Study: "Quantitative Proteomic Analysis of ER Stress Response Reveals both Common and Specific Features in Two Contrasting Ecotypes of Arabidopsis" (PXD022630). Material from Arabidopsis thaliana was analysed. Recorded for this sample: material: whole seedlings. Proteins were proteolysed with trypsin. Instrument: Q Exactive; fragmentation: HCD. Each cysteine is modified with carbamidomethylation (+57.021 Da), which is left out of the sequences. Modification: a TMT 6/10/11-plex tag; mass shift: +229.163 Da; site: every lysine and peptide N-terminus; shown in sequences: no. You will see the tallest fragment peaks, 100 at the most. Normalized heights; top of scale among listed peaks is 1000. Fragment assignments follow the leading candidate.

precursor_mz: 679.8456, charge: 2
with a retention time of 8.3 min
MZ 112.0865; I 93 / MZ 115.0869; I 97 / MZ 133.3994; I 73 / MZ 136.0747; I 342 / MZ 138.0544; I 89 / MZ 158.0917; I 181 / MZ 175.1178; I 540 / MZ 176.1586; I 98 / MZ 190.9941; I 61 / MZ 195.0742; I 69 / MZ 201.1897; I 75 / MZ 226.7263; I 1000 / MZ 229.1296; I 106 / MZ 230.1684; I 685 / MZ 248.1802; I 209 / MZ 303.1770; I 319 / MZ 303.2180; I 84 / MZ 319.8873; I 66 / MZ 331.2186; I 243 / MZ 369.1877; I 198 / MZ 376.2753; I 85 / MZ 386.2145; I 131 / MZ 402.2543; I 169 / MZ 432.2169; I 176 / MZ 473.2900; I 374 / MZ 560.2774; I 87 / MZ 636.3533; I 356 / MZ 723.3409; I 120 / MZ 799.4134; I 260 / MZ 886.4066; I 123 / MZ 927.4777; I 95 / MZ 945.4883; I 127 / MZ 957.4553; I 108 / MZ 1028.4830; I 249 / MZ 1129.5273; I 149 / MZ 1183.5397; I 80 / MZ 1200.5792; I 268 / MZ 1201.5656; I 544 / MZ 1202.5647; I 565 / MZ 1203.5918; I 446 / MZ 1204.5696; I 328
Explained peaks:
175.1178  y1 +R
303.1770  y3 +GA
432.2169  y4 +Q(+0.98)
560.2774  y5 +Q
723.3409  y6 +Y
886.4066  y7 +Y
957.4553  y8 +A
1028.4830  y9 +A
331.2186  b1 +T
402.2543  b2 +A
473.2900  b3 +A
636.3533  b4 +Y
799.4134  b5 +Y
927.4777  b6 +Q
158.0917  y1-NH3
229.1296  y2-NH3
303.2180  a1
112.0865  immonium R-NH3
136.0747  immonium Y
230.1684  intact tag
Peptide: TAAYYQQ(+0.98)GAR (very strong, 98%)
Mods: deamidation on Q7
Formula: C57[13C]4H92N15[15N]O19
Error: -4.6 ppm
Cleavages seen: 8 of 9
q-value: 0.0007
Measured neutral mass: 1357.677 Da
Order not shown by the fragments: G8-A9